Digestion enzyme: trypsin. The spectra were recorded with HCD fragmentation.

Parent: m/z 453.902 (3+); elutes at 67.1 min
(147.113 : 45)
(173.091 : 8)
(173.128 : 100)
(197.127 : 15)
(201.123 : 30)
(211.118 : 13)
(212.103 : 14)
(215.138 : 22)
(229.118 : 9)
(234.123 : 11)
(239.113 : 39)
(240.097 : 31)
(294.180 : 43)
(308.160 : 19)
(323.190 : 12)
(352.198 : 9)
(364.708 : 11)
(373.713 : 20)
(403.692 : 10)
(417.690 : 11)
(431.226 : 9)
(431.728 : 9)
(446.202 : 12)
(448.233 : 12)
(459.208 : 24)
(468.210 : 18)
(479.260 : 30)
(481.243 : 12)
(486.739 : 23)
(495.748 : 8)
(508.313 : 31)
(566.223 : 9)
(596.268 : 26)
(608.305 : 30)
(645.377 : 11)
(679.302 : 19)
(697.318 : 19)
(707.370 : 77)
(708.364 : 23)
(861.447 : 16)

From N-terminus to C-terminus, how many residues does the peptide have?
Length: 11 residues.

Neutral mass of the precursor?
That works out to 1358.684 Da: (m/z − 1.00728) × 3.

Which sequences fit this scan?
#1 QQLEDTHTLFK (firm)

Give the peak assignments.
y(1) +K 147.113 | y(2) +F 294.180 | y(4) +TL 508.313 | y(5) +H 645.377 | y(5)++ 323.190 | y(6)++ +T 373.713 | y(7) +D 861.447 | y(7)++ 431.226 | y(8)++ +E 495.748 | y(6)-H2O++ 364.708 | y(8)-H2O++ 486.739 | b(2)-H2O 239.113 | b(2)-NH3 240.097 | b(3)-H2O 352.198 | b(4)-H2O 481.243 | b(5)-H2O 596.268 | b(6)-H2O 697.318 | b(7)-H2O++ 417.690 | b(8)-H2O++ 468.210 | internal-TL-H2O 197.127 | internal-TL 215.138 | internal-LEDT 459.208 | y(7)++ M+1 431.728

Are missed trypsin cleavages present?
None.

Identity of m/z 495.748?
The identity of the m/z 495.748 peak is y(8)++: the last 8 residues (EDTHTLFK), charge 2+.